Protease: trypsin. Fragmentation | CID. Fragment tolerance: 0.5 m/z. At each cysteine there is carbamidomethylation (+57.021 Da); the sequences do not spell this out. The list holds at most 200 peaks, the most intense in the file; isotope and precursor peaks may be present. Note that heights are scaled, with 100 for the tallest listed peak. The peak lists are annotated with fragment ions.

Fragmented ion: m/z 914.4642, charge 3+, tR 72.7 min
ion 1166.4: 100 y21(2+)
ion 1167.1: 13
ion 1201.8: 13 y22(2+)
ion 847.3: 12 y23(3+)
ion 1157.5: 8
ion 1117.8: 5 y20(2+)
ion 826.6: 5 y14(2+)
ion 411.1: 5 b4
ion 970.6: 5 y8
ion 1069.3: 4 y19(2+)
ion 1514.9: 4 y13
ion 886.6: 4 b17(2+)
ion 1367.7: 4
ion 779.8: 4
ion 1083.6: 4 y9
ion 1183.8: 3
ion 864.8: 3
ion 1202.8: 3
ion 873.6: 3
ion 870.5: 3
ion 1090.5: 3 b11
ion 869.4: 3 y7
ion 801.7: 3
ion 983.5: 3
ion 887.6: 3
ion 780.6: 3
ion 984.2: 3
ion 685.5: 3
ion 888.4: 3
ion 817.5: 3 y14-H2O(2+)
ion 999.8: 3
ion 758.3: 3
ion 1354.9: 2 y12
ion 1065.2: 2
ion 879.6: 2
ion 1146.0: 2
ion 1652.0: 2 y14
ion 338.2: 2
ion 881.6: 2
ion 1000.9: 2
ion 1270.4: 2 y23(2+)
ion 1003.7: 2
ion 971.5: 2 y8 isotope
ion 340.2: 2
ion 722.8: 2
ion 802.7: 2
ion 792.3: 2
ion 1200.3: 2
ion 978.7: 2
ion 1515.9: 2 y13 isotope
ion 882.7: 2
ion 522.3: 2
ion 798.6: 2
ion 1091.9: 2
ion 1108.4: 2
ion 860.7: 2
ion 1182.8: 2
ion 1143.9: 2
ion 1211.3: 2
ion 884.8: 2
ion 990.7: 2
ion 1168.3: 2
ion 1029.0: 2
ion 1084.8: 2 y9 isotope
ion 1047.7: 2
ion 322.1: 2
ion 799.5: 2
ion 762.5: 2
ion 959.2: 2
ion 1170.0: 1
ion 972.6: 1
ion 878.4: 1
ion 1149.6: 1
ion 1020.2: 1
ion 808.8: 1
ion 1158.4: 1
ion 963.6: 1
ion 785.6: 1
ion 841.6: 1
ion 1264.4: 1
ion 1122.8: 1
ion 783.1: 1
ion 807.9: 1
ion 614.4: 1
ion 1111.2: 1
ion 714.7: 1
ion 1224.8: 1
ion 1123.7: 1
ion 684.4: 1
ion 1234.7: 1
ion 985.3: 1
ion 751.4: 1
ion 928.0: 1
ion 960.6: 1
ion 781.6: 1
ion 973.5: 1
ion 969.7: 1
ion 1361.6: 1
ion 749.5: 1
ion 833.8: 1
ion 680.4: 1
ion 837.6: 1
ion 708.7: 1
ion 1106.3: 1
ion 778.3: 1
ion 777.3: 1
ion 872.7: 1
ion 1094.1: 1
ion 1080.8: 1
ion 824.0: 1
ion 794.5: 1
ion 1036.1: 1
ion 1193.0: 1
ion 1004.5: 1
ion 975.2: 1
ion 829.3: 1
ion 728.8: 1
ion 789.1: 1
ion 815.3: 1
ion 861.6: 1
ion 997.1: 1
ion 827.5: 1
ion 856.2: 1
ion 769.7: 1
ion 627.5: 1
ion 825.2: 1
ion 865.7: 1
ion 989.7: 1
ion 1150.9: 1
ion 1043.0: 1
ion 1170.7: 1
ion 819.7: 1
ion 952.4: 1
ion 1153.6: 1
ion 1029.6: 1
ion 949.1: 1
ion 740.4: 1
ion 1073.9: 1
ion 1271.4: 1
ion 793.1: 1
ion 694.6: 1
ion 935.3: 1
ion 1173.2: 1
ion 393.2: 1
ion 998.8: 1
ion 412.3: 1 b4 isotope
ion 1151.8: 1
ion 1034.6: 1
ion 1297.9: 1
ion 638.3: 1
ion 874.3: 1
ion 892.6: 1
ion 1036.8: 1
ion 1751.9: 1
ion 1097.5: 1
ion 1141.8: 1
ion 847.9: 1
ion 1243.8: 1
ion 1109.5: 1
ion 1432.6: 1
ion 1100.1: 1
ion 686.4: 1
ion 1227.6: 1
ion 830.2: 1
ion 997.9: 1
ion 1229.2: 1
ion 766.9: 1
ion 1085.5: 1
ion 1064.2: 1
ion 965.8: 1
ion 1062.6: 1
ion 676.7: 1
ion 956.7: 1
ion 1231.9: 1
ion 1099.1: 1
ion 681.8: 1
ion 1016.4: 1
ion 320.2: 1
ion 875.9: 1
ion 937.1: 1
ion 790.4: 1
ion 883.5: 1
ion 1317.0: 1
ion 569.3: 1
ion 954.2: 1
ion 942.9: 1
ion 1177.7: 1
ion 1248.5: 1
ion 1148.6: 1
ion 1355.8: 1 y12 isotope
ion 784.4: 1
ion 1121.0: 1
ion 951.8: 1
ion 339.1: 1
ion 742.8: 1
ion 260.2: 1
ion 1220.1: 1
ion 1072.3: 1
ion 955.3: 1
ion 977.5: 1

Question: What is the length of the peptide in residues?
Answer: It has 25 residues.

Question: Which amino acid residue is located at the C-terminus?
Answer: R, arginine.

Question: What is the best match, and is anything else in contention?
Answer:
- TTHAPPGDTLVHCGDVLTALYFLSR [0.99]